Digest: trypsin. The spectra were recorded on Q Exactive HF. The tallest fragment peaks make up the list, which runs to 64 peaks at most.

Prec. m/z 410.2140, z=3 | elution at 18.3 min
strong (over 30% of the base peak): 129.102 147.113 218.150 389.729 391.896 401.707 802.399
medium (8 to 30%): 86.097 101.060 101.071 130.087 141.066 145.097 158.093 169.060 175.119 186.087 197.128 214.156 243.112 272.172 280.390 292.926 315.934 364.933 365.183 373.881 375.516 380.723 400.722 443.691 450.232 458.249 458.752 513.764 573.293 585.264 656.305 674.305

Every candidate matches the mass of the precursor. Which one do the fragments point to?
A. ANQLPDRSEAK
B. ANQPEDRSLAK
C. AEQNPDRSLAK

Option A: ANQLPDRSEAK.

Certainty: 0.99
Labelled peaks: y(1) 147.113, y(2) 218.150, y(7) 802.399, y(7)(2+) 401.707, y(8)(2+) 458.249, b(2) 186.087, y(1)-H2O 129.102, y(1)-NH3 130.087, y(9)-NH3(2+) 513.764, b(2)-NH3 169.060, a(2) 158.093, internal-PDRSE 585.264, internal-PDRSEA 656.305, immonium L/I 86.097, immonium Q 101.071